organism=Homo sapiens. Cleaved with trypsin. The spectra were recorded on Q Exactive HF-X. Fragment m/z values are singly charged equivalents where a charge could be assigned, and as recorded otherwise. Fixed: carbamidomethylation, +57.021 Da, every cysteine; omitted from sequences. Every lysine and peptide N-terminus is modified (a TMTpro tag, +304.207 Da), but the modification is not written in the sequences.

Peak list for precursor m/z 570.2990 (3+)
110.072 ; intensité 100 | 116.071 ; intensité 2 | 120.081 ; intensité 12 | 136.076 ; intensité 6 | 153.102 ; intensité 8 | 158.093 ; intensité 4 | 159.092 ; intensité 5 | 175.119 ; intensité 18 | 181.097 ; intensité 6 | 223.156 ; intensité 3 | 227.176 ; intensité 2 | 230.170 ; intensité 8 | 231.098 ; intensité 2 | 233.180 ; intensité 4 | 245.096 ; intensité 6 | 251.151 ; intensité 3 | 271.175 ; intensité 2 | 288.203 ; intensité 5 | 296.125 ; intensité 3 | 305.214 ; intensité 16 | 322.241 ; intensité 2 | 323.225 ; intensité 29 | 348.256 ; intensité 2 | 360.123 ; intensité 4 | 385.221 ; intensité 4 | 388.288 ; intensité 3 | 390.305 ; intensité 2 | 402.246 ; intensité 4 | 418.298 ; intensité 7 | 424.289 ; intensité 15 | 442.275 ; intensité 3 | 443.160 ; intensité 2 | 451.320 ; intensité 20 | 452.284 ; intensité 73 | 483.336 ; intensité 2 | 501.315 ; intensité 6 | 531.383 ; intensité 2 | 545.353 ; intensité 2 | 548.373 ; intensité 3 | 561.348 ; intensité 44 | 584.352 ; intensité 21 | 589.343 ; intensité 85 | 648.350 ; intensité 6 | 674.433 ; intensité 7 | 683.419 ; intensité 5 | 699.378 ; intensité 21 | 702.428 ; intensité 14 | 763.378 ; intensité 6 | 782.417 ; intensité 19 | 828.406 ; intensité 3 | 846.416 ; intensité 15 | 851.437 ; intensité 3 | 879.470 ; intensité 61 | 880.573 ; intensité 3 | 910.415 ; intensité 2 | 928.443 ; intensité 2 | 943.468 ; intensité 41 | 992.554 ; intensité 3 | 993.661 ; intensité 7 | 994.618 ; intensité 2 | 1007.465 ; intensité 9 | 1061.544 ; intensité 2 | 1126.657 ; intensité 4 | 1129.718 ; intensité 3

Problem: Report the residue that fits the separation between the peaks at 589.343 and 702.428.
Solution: Gap: 113.085 | Match: leucine or isoleucine (L/I) | Residue mass: 113.084

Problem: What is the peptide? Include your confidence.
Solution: FHLPM[Oxidation]DM[Oxidation]VNIR (0.99)

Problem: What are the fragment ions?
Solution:
- y1, 175.119
- y2, 288.203
- y3, 402.246
- y4, 501.315
- y5, 648.350
- y6, 763.378
- y7, 910.415
- y8, 1007.465
- b1, 452.284
- b2, 589.343
- b3, 702.428
- b6, 1061.544
- y1-NH3, 158.093
- y2-NH3, 271.175
- y3-NH3, 385.221
- y5-CH4SO, 584.352
- y6-CH4SO, 699.378
- y7-CH4SO, 846.416
- y8-CH4SO, 943.468
- a1, 424.289
- a2, 561.348
- a3, 674.433
- internal HL-CO, 223.156
- internal PM[Oxidation], 245.096
- internal HL, 251.151
- internal PM[Oxidation]D, 360.123
- immonium H, 110.072
- immonium F, 120.081
- intact tag, 305.214

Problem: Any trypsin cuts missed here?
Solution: No missed sites.

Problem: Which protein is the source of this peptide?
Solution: Nebulin-related-anchoring protein (NRAP, Q86VF7), residues 628 to 638.